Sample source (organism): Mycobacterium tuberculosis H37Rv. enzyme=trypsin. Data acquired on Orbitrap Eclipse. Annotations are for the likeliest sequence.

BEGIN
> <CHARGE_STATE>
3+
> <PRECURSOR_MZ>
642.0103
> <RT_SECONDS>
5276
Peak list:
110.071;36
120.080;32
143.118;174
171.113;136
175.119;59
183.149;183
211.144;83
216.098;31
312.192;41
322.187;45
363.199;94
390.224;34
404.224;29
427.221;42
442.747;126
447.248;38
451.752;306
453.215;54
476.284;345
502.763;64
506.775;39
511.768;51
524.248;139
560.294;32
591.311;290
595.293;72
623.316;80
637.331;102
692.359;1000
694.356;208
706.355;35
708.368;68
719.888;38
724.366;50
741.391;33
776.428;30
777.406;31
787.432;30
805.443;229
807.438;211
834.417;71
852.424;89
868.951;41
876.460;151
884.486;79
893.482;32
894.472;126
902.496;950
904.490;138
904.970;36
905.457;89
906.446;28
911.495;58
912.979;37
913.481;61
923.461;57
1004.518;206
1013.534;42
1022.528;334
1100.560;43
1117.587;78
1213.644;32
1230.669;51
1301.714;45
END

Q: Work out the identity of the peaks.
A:
- 175.119: y1+ +R
- 363.199: y3+ +ST
- 476.284: y4+ +L
- 591.311: y5+ +D
- 692.359: y6+ +T
- 805.443: y7+ +L
- 902.496: y8+ +P
- 451.752: y8++
- 1117.587: y10+ +SQ
- 1230.669: y11+ +L
- 1301.714: y12+ +A
- 719.888: y13++ +H
- 776.428: y14++ +L
- 912.979: y17++ +ASD
- 171.113: b2+ +VA
- 623.316: b6+
- 694.356: b7+ +A
- 807.438: b8+ +L
- 404.224: b8++
- 894.472: b9+ +S
- 1022.528: b10+ +Q
- 511.768: b10++
- 560.294: b11++ +P
- 787.432: y7-H2O+
- 884.486: y8-H2O+
- 442.747: y8-H2O++
- 1013.534: y9-NH3+
- 506.775: y9-H2O++
- 1100.560: y10-NH3+
- 1213.644: y11-NH3+
- 868.951: y16-NH3++
- 876.460: b9-H2O+
- 1004.518: b10-H2O+
- 502.763: b10-H2O++
- 143.118: a2+
- 183.149: internal PL-CO
- 211.144: internal PL
- 216.098: internal SQ
- 312.192: internal PLT
- 322.187: internal LHA
- 427.221: internal PLTD
- 110.071: immonium H
- 913.481: y17++ isotope

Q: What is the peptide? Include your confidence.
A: VASDLHALSQPLTDLSTR, probability 99%

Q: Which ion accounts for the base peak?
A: At m/z 692.359 the ion is y6+, which denotes the last 6 residues (TDLSTR), charge 1+.